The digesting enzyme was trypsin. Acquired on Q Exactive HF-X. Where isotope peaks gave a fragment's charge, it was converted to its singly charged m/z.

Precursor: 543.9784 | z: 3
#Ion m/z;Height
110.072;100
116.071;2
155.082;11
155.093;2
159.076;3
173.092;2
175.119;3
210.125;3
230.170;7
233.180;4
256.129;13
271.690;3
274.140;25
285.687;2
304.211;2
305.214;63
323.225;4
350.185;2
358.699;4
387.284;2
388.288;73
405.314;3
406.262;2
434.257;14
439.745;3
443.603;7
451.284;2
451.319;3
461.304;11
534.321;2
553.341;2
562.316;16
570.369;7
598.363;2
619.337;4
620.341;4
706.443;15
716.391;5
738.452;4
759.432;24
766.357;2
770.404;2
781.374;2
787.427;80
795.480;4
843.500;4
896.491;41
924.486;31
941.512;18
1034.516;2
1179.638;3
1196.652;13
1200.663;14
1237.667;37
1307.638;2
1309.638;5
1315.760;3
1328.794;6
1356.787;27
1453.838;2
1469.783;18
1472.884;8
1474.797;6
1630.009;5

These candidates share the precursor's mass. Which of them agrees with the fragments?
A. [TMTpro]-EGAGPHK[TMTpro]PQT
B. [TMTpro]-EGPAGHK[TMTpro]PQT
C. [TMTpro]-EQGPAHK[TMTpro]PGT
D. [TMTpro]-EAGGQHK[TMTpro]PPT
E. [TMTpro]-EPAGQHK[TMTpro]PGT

The answer is C, [TMTpro]-EQGPAHK[TMTpro]PGT. b and y ions with a match: 5 for A, 3 for B, 11 for C, 4 for D and 9 for E.

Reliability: very high, 99%
Assignments: y3 +PGT = 274.14, y4 +K[TMTpro] = 706.44, y5 +H = 843.50, b1 +[TMTpro]-E = 434.26, b2 +Q = 562.32, b3 +G = 619.34, b4 +P = 716.39, b5 +A = 787.43, b6 +H = 924.49, b7 +K[TMTpro] = 1356.79, b8 +P = 1453.84, y2-H2O = 159.08, y3-H2O = 256.13, y9-NH3 = 1179.64, b5-NH3 = 770.40, a1 = 406.26, a2 = 534.32, a5 = 759.43, a6 = 896.49, a7 = 1328.79, internal GP = 155.08, internal HK[TMTpro] = 570.37, immonium H = 110.07, intact tag = 305.21